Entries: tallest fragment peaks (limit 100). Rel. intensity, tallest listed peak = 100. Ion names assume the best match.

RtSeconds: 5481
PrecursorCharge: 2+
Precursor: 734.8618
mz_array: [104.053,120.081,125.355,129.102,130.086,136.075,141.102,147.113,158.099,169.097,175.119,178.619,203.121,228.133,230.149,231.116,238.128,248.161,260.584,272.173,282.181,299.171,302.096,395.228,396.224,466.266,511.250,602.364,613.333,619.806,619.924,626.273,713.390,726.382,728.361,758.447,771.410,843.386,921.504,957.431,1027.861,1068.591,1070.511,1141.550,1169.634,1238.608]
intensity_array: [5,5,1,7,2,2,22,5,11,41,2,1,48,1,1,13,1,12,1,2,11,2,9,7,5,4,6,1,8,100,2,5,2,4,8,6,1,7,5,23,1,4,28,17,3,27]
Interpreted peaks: 147.11 y1 +K, 248.16 y2 +T, 395.23 y3 +F, 466.27 y4 +A, 613.33 y5 +F, 728.36 y6 +D, 843.39 y7 +D, 957.43 y8 +N, 1070.51 y9 +L, 1141.55 y10 +A, 1238.61 y11 +P, 619.81 y11^2, 231.12 b2 +MV, 129.10 y1-H2O, 130.09 y1-NH3, 230.15 y2-H2O, 203.12 a2, 141.10 internal PA-CO, 169.10 internal PA, 228.13 internal LN, 282.18 internal PAL, 299.17 internal ALN, 396.22 internal PALN, 511.25 internal PALND, 104.05 Imm-M, 120.08 Imm-F
Peptide: MVPALNDDFAFTK - 99%
PTMs: none; Elemental formula: C67H101N15O20S; Calculated monoisotopic mass: 1467.7068 Da; Precursor mass error: +1.5 ppm; Matched intensity: 86%; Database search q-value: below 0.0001; Precursor neutral mass: 1467.709 Da

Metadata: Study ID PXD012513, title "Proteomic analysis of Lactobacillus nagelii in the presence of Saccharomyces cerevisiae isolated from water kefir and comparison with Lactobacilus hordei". Label-free proteomics of water kefir lactic acid bacteria (Lactobacillus nagelii and Lactobacillus hordei) grown alone or in co-culture with Saccharomyces cerevisiae, to predict metabolic exchange between bacteria and yeast. Cultures were grown in water kefir medium for 10 h in triplicate; this dataset holds a single-culture L. hordei run. Sample details: organism: Liquorilactobacillus hordei; strain: TMW 1.1822; material: whole culture cells; treatment: none (single culture); time: 10 hour; medium: water kefir medium. Protein digestion was performed with trypsin. Precursors were fragmented using HCD; instrument: Q Exactive HF.